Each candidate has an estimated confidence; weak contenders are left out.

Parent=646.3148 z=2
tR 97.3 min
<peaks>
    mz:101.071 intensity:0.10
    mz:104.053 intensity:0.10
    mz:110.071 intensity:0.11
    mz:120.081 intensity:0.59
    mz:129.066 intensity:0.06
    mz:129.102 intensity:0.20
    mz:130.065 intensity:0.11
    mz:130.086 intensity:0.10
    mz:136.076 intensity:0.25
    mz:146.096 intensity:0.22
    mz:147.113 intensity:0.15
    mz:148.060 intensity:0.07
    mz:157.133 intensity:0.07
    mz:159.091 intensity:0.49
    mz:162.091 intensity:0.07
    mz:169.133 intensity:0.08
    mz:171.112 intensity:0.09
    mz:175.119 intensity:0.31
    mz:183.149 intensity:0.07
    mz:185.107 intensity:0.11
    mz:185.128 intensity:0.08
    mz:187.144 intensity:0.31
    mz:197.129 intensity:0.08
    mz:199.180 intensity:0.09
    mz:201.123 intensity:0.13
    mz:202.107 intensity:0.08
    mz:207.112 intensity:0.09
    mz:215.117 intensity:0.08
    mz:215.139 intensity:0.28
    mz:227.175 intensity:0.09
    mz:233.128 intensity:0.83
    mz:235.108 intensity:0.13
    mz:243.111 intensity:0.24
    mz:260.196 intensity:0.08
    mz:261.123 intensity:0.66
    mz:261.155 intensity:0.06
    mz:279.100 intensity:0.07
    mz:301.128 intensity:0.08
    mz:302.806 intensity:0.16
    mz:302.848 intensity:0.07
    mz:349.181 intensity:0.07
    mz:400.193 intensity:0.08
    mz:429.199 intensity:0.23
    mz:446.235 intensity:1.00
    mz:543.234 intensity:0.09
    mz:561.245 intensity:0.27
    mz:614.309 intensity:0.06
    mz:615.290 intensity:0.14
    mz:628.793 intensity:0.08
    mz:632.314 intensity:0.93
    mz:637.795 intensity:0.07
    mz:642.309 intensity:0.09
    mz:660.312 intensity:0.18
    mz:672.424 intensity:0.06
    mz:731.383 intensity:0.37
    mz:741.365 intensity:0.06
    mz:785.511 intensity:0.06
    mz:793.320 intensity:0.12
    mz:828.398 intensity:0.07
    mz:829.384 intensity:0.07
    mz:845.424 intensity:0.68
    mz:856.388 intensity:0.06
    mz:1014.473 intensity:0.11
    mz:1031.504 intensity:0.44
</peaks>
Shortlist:
1) (+26)-FSWNVWPSSR 80%
2) anything else 20%
Observed mass: 1290.615 Da
Assigned peaks: 120.081 [imm F], 146.096 [a1], 159.091 [imm W], 175.119 [y1], 233.128 [a2], 243.111 [b2-18], 261.123 [b2], 301.128 [int(WN)], 349.181 [y3], 446.235 [y4], 543.234 [b4-18], 561.245 [b4], 614.309 [y5-18], 615.290 [y5-17], 632.314 [y5], 637.795 [p-17^2], 642.309 [b5-18], 660.312 [b5], 731.383 [y6], 845.424 [y7], 1014.473 [y8-17], 1031.504 [y8]

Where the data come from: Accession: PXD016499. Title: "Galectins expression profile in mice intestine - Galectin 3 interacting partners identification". The sample originates from Mus musculus. Sample conditions: strain: C57BL/6; material: jejunum enterocytes. Peptides were produced with trypsin as the protease. The method of fragmentation was HCD.